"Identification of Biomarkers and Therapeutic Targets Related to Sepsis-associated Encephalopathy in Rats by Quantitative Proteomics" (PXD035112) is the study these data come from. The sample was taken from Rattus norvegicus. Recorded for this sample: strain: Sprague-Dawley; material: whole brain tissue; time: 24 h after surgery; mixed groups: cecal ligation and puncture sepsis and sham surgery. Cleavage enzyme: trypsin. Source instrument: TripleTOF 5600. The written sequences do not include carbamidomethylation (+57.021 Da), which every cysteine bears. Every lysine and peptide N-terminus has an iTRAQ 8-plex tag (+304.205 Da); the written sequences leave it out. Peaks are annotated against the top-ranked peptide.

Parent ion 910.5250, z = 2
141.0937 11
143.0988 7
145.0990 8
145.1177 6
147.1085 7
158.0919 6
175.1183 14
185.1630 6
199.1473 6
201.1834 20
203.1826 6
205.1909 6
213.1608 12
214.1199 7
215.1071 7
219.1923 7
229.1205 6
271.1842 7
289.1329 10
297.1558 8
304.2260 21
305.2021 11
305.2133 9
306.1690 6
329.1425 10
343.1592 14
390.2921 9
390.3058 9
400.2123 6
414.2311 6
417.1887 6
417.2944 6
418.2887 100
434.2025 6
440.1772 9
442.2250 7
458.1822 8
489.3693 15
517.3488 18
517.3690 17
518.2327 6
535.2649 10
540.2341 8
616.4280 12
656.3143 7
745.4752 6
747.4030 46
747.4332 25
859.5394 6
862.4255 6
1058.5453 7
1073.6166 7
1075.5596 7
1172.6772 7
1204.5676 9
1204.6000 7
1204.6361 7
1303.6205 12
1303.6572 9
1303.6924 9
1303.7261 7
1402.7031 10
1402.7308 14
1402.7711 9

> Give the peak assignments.
175.1183 -> y1+ +R, 535.2649 -> y4+ +TQM, 1075.5596 -> y9+, 1204.6000 -> y10+ +E, 1303.6572 -> y11+ +V, 1402.7308 -> y12+ +V, 418.2887 -> b1+ +L, 517.3690 -> b2+ +V, 616.4280 -> b3+ +V, 745.4752 -> b4+ +E, 1073.6166 -> b7+ +NVD, 1172.6772 -> b8+ +V, 158.0919 -> y1-NH3+, 289.1329 -> y2-NH3+, 417.1887 -> y3-NH3+, 518.2327 -> y4-NH3+, 1058.5453 -> y9-NH3+, 390.3058 -> a1+, 489.3693 -> a2+, 329.1425 -> internal NVD, 343.1592 -> internal VEN, 442.2250 -> internal VVEN, 305.2133 -> cleaved tag

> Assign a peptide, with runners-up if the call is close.
LVVENVDVLTQMR (confident)

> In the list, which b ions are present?
b1, b2, b3, b4, b7 and b8.

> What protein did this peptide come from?
Nck-associated protein 1 (Nckap1, P55161), residues 869 to 881.